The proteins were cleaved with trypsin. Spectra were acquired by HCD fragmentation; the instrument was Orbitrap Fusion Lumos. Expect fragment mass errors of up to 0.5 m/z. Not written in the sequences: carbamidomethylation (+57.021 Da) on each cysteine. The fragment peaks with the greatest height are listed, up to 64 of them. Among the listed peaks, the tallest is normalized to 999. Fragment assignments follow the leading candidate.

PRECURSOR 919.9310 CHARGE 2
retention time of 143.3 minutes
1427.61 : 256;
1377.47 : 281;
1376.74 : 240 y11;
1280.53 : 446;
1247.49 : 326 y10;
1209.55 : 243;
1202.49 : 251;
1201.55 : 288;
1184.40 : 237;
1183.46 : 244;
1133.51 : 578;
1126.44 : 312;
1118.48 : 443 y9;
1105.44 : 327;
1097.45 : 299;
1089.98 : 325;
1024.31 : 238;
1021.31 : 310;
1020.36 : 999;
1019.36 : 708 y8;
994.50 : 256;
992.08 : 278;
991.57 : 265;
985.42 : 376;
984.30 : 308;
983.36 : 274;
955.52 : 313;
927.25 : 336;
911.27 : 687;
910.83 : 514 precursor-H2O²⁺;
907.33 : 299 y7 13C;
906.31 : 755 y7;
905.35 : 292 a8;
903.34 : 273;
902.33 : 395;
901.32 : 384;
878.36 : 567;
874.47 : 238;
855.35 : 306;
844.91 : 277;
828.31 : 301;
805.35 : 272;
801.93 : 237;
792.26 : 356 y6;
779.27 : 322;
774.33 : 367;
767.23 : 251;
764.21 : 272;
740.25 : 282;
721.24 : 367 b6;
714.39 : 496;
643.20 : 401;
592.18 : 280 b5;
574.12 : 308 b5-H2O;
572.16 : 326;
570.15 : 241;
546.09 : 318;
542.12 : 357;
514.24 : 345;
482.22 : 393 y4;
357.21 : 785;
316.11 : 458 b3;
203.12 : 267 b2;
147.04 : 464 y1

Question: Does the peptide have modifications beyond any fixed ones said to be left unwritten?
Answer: Yes, the peptide has oxidation on M11.

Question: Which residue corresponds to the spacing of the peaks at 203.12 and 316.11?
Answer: With a residue mass of 113.08, leucine or isoleucine (L/I) matches the gap of 112.99.

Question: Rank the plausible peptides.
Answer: SDIFEEVLNYM[+15.9949]YTAK
Assignment confidence: 0.99

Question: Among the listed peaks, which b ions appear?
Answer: b2, b3, b5 and b6.